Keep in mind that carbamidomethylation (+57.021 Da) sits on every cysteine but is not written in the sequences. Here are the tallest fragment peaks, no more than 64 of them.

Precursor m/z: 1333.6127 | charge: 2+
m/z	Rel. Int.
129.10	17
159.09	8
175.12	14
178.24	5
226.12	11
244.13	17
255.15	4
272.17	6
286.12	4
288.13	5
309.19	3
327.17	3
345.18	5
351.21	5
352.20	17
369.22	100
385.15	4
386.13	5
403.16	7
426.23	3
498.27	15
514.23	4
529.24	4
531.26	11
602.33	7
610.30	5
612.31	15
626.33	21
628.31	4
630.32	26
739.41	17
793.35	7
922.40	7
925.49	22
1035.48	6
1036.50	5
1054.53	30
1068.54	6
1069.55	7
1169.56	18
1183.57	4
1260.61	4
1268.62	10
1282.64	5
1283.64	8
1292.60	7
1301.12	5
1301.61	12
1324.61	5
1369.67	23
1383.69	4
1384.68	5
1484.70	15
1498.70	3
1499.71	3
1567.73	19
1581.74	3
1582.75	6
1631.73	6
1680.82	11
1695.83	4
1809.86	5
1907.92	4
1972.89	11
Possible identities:
#1 WTDKVM(+31.99)ELM(+15.99)DTVDEWIQEPPR, 90%
Chemical formula: C116H176N28O40S2 | Bonds covered: 19 of 20 | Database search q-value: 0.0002 | Residues the ladder does not order: W1-T2
Fragment assignments: 369.22 y3, 1054.53 y8, 630.32 b5, 1369.67 y11, 925.49 y7, 626.33 y5, 1567.73 y13-CH4SO, 1169.56 y9, 244.13 int DK, 739.41 y6, 352.20 y3-NH3, 498.27 y4, 1484.70 y12, 612.31 b5-H2O, 175.12 y1, 1301.61 precursor-CH4SO^2+, 1680.82 y14-CH4SO, 1972.89 y16-CH4SO, 531.26 b4, 1268.62 y10, 159.09 imm. W, 602.33 a5, 403.16 b3, 793.35 b6, 922.40 b7, 272.17 y2, 1035.48 b8, 1631.73 y13, 345.18 int TDK, 288.13 b2, 1809.86 y15-CH4SO, 351.21 y3-H2O, 1324.61 precursor-H2O^2+, 514.23 b4-NH3, 255.15 y2-NH3, 385.15 b3-H2O, 327.17 int TDK-H2O

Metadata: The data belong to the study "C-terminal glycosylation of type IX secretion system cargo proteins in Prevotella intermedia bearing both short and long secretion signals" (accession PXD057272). In terms of species, the sample is from Prevotella intermedia ATCC 25611 = DSM 20706. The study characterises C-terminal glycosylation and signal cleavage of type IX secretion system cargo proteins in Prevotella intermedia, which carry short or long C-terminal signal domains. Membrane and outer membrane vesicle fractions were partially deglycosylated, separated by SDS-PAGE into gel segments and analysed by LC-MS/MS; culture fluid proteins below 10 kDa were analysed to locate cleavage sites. The sample: strain: ATCC 25611; medium: brain-heart infusion and tryptic soy broth with hemin, vitamin K and cysteine; time: 24 h growth. Cleaved with trypsin. Data acquired on Orbitrap Fusion Lumos.